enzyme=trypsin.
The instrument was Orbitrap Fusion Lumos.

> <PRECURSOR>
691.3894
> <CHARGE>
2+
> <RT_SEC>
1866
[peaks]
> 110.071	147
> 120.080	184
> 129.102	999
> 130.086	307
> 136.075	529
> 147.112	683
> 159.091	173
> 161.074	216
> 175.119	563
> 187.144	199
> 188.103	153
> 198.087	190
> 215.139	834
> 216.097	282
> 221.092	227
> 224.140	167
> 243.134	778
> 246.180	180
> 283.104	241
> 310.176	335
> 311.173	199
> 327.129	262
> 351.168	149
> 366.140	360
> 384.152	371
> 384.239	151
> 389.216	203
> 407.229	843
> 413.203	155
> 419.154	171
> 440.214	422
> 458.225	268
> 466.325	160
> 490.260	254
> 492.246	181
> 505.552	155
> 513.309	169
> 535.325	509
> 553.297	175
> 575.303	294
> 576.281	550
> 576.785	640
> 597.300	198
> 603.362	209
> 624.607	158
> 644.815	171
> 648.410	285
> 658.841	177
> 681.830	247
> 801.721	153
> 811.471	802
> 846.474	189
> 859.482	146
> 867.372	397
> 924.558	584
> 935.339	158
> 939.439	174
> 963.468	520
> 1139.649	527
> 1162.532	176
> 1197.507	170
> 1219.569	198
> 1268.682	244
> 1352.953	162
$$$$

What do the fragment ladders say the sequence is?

The precursor sits at m/z 691.3894 with charge 2+, so the neutral mass is 1380.764 Da.

y series, C-terminal residue first, counted from water plus a proton (19.018):
y1 147.112: +128.094 = K
y2 310.176: +163.064 = Y
y3 407.229: +97.053 = P
y4 535.325: +128.096 = K
y5 648.410: +113.085 = L/I
y6 811.471: +163.061 = Y
y7 924.558: +113.087 = L/I
y9 1139.649: +215.091 = a gap consistent with N + T, or Q + S
y10 1268.682: +129.033 = E
The last y ion falls 113.09 short of MH+, which corresponds to L/I

Starting from a proton (1.007), the b series reads from the N-terminus:
b2 243.134: +242.127 = a gap consistent with E + L/I, or K + N
b4 458.225: +215.091 = a gap consistent with N + T, or Q + S

Together the steps give LE(215.091 Da)LYLKPYK, with each open stretch written as its mass. Leu and Ile weigh the same, so both are written L.

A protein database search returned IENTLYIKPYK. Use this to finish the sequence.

The gap of 215.091 is NT, calculated 215.091.
The whole peptide comes to 1380.765 Da, against 1380.764 measured.

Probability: 0.99
Peak annotations:
| m/z | ion |
|---|---|
| 147.11 | y(1) |
| 310.18 | y(2) |
| 407.23 | y(3) |
| 535.33 | y(4) |
| 648.41 | y(5) |
| 811.47 | y(6) |
| 924.56 | y(7) |
| 513.31 | y(8)^2 |
| 1139.65 | y(9) |
| 1268.68 | y(10) |
| 243.13 | b(2) |
| 458.23 | b(4) |
| 129.10 | y(1)-H2O |
| 130.09 | y(1)-NH3 |
| 389.22 | y(3)-H2O |
| 440.21 | b(4)-H2O |
| 553.30 | b(5)-H2O |
| 215.14 | a(2) |
| 188.10 | int(NT-CO) |
| 198.09 | int(NT-H2O) |
| 216.10 | int(NT) |
| 492.25 | int(NTLY) |
| 136.08 | Imm-Y |